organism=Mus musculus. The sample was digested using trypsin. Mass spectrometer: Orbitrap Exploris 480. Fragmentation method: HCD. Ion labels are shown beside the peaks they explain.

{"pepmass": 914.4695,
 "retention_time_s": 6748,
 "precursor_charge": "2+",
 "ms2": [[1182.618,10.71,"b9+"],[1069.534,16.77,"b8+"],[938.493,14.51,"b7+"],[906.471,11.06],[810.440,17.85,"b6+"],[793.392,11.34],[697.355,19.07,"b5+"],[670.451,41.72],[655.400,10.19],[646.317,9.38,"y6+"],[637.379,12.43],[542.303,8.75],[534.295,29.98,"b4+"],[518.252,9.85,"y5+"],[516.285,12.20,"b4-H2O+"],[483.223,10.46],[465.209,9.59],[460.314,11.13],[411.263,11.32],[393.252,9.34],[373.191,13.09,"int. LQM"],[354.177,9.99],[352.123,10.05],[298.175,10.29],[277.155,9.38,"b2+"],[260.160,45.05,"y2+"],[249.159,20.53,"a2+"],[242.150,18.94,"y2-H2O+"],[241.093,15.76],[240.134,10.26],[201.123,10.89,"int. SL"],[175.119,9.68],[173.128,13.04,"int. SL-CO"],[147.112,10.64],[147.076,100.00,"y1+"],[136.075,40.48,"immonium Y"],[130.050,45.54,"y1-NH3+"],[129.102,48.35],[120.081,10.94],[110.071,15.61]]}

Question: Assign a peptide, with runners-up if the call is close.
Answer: LYKEYLQMLQNGSLQ (prob. 0.99)

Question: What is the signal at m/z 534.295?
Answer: m/z 534.295 is assigned as b4+, that is, the first 4 residues (LYKE), charge 1+.

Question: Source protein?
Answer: Cysteine--tRNA ligase, cytoplasmic (Cars1, Q9ER72), residues 817 to 831.

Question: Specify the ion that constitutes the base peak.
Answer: Ion y1+ is the peak at m/z 147.076: the last residue (Q), charge 1+.